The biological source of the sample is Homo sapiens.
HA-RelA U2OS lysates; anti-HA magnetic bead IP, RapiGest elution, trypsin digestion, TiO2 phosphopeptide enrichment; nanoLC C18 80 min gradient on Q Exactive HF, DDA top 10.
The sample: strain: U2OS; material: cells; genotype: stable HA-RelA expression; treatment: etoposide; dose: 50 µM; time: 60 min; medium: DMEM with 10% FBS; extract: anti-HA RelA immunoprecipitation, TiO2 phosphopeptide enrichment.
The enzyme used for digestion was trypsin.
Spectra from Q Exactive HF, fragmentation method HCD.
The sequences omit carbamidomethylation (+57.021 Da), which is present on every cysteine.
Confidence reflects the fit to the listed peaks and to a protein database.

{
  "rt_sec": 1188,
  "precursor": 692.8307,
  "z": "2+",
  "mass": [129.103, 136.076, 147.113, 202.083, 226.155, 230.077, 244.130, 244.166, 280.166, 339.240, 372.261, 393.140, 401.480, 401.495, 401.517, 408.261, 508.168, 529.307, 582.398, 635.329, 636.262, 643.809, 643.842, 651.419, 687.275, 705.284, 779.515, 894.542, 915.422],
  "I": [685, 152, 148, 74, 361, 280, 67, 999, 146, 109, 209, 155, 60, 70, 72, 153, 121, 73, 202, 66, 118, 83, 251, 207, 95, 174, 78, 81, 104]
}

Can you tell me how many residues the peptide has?
Its length is 11 residues.

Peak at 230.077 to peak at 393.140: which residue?
It works out to 163.063, which fits tyrosine (Y) (residue mass 163.063).

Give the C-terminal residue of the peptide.
Lysine, K.

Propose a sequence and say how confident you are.
NDYDKS[Phospho]PIKPK [almost certain]

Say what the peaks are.
mz,ion
147.113,y1
244.166,y2
372.261,y3
582.398,y5
230.077,b2
393.140,b3
508.168,b4
636.262,b5
129.103,y1-H2O
226.155,y2-H2O
651.419,y6-H3PO4
779.515,y7-H3PO4
894.542,y8-H3PO4
529.307,y9-H3PO4^2
705.284,b6-H3PO4
915.422,b8-H3PO4
202.083,a2
643.842,parent-H3PO4^2
244.130,internal DK
339.240,internal PIK
136.076,imm(Y)